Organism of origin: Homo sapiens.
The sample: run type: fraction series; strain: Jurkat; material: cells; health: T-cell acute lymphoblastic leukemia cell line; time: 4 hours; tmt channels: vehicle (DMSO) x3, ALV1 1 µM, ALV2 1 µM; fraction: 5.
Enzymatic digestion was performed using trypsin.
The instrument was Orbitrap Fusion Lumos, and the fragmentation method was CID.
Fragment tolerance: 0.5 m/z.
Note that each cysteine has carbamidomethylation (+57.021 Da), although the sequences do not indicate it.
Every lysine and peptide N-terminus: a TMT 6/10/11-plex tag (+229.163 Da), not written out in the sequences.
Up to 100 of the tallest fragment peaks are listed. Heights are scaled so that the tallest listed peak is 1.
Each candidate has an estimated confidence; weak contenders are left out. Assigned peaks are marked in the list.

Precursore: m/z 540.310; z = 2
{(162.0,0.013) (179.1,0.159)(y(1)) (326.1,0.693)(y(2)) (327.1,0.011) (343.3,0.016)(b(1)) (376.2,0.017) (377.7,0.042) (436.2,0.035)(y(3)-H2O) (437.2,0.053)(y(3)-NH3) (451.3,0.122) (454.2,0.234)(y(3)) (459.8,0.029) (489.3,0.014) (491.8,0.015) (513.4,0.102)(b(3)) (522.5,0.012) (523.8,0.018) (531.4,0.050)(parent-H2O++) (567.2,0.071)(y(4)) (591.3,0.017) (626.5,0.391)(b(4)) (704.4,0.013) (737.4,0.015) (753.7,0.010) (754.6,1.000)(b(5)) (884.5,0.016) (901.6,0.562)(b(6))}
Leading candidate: IGLIQFC 99%
Mods: only the fixed ones
Molecular formula: C47[13C]4H83N10[15N]O12S
Theoretical neutral mass: 1078.6048 Da
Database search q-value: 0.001
From protein: T-complex protein 1 subunit delta (CCT4, P50991)
Location: 246-252
Species: Homo sapiens
Observed mass: 1078.605 Da
Peptide ends: one end was not made by the enzyme
Residues the ladder does not order: G2-L3